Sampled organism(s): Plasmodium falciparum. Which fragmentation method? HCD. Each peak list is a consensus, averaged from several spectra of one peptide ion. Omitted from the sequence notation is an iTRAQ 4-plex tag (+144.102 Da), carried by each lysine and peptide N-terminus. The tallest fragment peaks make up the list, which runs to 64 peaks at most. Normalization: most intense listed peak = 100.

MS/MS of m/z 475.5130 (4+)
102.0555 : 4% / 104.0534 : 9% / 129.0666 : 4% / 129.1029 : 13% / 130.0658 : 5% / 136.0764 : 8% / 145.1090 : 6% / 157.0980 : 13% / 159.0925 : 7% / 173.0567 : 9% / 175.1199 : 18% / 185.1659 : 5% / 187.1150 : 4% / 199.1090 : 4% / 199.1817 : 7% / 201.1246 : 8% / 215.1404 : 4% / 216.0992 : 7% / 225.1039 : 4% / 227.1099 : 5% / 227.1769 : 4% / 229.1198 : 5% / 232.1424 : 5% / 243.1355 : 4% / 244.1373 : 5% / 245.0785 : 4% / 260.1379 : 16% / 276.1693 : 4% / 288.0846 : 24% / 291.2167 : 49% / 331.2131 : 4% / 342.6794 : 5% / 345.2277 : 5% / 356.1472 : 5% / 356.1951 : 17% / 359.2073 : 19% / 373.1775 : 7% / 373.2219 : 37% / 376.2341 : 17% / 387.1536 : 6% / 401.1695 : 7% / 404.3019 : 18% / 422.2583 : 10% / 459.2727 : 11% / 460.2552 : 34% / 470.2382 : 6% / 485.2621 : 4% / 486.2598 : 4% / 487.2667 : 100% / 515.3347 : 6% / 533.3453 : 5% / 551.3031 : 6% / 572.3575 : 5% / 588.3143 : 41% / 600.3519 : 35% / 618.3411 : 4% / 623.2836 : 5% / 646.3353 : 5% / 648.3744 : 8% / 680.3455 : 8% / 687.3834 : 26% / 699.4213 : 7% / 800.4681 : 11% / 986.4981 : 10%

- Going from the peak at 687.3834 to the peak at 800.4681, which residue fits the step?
  Subtraction gives 113.0847, which matches the residue mass of leucine or isoleucine (L/I) (113.0841).

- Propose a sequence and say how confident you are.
  - DVQIVGDDLLVTNPTR: almost certain

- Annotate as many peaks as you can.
  y1 = 175.1199, y2 = 276.1693, y3 = 373.2219, y3²⁺ = 187.1150, y4²⁺ = 244.1373, y5 = 588.3143, y6 = 687.3834, y7 = 800.4681, b1 = 260.1379, b2 = 359.2073, b3 = 487.2667, b4 = 600.3519, b5 = 699.4213, b8 = 986.4981, y3-NH3 = 356.1951, b3-NH3 = 470.2382, a1 = 232.1424, a2 = 331.2131, a3 = 459.2727, a4 = 572.3575, internal-VG-CO = 129.1029, internal-VG = 157.0980, internal-GD = 173.0567, internal-PT = 199.1090, internal-LL-CO = 199.1817, internal-VT = 201.1246, internal-TN = 216.0992, internal-LL = 227.1769, internal-DL = 229.1198, internal-GDD = 288.0846, internal-VGDD = 387.1536, internal-GDDL = 401.1695, whole tag = 145.1090